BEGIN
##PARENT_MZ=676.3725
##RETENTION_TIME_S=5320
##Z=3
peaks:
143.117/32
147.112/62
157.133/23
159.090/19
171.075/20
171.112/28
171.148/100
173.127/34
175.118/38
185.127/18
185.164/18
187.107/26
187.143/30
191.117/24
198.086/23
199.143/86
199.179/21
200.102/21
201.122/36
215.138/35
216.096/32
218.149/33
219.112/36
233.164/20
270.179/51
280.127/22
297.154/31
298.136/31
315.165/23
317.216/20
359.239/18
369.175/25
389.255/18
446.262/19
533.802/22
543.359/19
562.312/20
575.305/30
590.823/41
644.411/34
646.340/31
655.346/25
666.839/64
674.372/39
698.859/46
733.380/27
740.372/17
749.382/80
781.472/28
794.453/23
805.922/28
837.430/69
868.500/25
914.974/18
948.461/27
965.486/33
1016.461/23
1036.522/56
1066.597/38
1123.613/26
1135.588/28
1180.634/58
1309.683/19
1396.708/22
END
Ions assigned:
- 171.148: a2
- 199.143: b2
- 749.382: y15²⁺
- 1180.634: y12
- 270.179: b3
- 698.859: y14²⁺
- 590.823: y12²⁺
- 1066.597: y10
- 175.118: y1
- 219.112: int. AF
- 215.138: int. IT
- 644.411: y6
- 143.117: int. VA-CO
- 646.340: y13-H2O²⁺
- 187.143: int. IT-CO
- 781.472: y7
- 171.112: int. VA
- 805.922: y16²⁺
- 1123.613: y11
- 655.346: y13²⁺
- 868.500: y8
- 191.117: int. AF-CO
- 157.133: int. AI-CO
- 1396.708: y14
- 533.802: y10²⁺
- 562.312: y11²⁺
- 1309.683: y13
- 543.359: y5
- 914.974: y18²⁺
- 359.239: y3
- 185.127: int. AI
- 740.372: y15-H2O²⁺
Best match: VVAFITSEGGPTSHTAILAR
Estimated probability: 90%
Formula: C90H147N25O28 | Calculated mass: 2026.0847 Da | Explained intensity: 53% | Cleavages seen: 15 of 19 | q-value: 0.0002 | Observed mass: 2026.096 Da | Residues the ladder does not order: P11-T12, A16-I17, L18-A19

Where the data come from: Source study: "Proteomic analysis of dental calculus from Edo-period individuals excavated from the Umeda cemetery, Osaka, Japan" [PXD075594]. Sample details: organism: Homo sapiens; material: dental calculus (archaeological). Proteins were proteolysed with trypsin. Instrument and fragmentation method: Q Exactive Plus, HCD.